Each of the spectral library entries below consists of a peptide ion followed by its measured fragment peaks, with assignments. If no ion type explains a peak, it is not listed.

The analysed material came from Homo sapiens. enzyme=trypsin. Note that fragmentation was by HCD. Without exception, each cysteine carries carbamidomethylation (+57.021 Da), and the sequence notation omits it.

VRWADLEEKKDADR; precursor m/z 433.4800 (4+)
159.092,15% "W immonium"
175.120,33% "y(1)"
239.151,22% "b(2)-17"
256.178,19% "b(2)"
314.665,7% "b(5)(2+)"
361.184,29% "y(3)"
366.704,16% "y(6)(2+)"
368.530,10% "y(9)(3+)"
422.221,30% "y(7)-18(2+)"
431.227,17% "y(7)(2+)"
442.260,11% "b(3)"
476.212,34% "y(4)"
485.302,6% "a(4)"
486.742,53% "y(8)-18(2+)"
495.748,37% "y(8)(2+)"
513.296,19% "b(4)"
529.252,9% "internal RWAD"
544.611,11% "y(13)(3+)"
552.289,29% "y(9)(2+)"
604.307,40% "y(5)"
609.804,21% "y(10)(2+)"
628.322,100% "b(5)"
732.404,9% "y(6)"
741.406,10% "b(6)"
861.447,8% "y(7)"
Estimated confidence: probable, 90%

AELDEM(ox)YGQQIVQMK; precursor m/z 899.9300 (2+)
129.102,13% "y(1)-18"
130.086,7% "y(1)-17"
147.113,33% "y(1)"
173.093,12% "a(2)"
201.088,46% "b(2)"
228.134,7% "internal VQ"
278.155,66% "y(2)"
388.203,39% "y(3)-18"
389.187,37% "y(3)-17"
392.112,12% "internal DEM(ox)"
406.214,79% "y(3)"
429.201,9% "b(4)"
505.283,100% "y(4)"
558.239,12% "b(5)"
618.364,19% "y(5)"
746.427,19% "y(6)"
931.504,98% "y(8)"
1053.410,11% "b(9)"
1094.573,65% "y(9)"
1241.614,34% "y(10)"
Estimated confidence: probable, 90%

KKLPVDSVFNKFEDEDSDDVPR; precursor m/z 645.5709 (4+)
102.055,15% "E immonium"
120.081,52% "F immonium"
129.102,100% "b(2)(2+)"
175.119,16% "y(1)"
272.171,26% "y(2)"
341.218,7% "b(6)(2+)"
370.280,6% "b(3)"
371.240,21% "y(3)"
486.266,19% "y(4)"
601.294,13% "y(5)"
688.324,13% "y(6)"
768.460,6% "b(7)"
803.355,9% "y(7)"
856.874,10% "y(14)(2+)"
Estimated confidence: secure, 99%